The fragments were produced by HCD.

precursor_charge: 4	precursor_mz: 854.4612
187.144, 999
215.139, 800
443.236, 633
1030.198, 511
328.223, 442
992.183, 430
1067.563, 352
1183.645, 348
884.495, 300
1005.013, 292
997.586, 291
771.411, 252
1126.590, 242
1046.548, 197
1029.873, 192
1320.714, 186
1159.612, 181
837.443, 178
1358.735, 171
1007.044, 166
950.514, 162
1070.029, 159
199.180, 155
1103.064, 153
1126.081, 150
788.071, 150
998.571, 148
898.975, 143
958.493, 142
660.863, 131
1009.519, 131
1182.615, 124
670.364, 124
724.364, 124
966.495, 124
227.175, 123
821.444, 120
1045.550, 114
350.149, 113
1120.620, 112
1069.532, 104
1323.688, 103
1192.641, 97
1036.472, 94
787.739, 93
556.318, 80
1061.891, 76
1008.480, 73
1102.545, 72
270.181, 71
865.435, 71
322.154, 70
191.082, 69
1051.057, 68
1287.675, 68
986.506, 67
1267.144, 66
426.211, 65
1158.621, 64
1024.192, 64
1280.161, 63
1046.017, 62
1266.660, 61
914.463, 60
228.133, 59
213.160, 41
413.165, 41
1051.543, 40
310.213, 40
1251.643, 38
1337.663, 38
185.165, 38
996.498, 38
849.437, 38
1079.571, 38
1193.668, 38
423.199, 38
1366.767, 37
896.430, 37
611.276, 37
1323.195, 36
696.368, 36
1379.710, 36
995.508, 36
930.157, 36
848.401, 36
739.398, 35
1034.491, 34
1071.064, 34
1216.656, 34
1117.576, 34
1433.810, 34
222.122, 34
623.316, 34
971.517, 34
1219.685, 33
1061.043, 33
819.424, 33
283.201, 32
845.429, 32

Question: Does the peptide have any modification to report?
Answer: None.

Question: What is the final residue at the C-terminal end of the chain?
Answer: It is arginine (R).

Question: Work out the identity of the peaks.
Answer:
- 443.24: y4+
- 222.12: y4++
- 556.32: y5+ +I
- 670.36: y6+ +N
- 771.41: y7+ +T
- 884.50: y8+ +L
- 997.59: y9+ +L
- 1183.65: y10+ +W
- 1320.71: y11+ +H
- 660.86: y11++
- 1433.81: y12+ +L
- 898.98: y15++ +AEY
- 1005.01: y17++ +PD
- 1069.53: y18++ +E
- 1126.08: y19++ +L
- 1182.62: y20++ +L
- 958.49: y25+++
- 992.18: y26+++ +T
- 1029.87: y27+++ +L
- 1067.56: y28+++ +L
- 215.14: b2+ +TL
- 328.22: b3+ +L
- 426.21: y4-NH3+
- 996.50: y17-NH3++
- 1117.58: y19-NH3++
- 310.21: b3-H2O+
- 187.14: a2+
- 199.18: internal-LL-CO
- 227.18: internal-LL
- 228.13: internal-NI
- 413.17: internal-EPDA
- 423.20: internal-LDGH
- 1070.03: y18++ M+1
- 1126.59: y19++ M+1

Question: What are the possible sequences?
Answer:
1. TLLLTSLDGHLLEPDAEYLHWLLTNIPGNR (99%)